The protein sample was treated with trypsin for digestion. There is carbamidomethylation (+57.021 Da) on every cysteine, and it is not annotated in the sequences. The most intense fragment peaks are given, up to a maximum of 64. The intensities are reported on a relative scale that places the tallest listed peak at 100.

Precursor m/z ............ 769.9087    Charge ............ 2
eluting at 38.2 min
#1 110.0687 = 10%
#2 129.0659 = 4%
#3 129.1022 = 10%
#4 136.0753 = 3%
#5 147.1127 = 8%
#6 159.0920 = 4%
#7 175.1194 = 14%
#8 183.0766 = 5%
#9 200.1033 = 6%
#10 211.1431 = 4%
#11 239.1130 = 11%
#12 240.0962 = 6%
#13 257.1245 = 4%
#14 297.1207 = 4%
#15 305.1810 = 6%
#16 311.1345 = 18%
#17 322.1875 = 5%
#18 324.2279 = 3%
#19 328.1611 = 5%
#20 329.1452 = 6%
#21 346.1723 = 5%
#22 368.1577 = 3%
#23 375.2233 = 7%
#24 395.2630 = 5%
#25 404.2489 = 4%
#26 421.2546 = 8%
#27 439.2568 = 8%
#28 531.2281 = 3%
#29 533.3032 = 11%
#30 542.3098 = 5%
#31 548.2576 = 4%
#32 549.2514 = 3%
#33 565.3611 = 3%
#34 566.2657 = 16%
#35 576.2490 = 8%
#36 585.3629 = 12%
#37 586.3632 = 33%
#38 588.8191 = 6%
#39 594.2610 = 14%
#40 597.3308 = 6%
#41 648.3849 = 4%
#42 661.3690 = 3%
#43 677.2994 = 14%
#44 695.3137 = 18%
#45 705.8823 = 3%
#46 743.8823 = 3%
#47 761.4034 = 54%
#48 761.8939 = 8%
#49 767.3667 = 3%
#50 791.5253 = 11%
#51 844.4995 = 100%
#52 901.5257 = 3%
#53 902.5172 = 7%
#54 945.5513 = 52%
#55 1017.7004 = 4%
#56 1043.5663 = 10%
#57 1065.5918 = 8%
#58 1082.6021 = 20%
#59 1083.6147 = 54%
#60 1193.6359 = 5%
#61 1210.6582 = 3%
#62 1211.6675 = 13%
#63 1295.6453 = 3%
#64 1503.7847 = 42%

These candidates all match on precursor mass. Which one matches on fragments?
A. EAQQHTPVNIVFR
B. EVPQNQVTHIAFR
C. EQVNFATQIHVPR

Best fit: A

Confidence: secure
Fragment matches: 110.07 (imm(H)), 175.12 (y1), 183.08 (b2-18), 200.10 (internal-AQ), 239.11 (internal-HT), 257.12 (internal-QQ), 311.13 (b3-18), 322.19 (y2), 328.16 (internal-AQQ), 329.15 (b3), 421.25 (y3), 533.30 (y9-17^2), 566.27 (a5), 576.25 (b5-18), 594.26 (b5), 597.33 (y10-17^2), 648.38 (y5), 677.30 (b6-18), 695.31 (b6), 761.40 (precursor-17^2), 844.50 (y7), 945.55 (y8), 1065.59 (y9-17), 1082.60 (y9), 1193.64 (y10-17), 1210.66 (y10)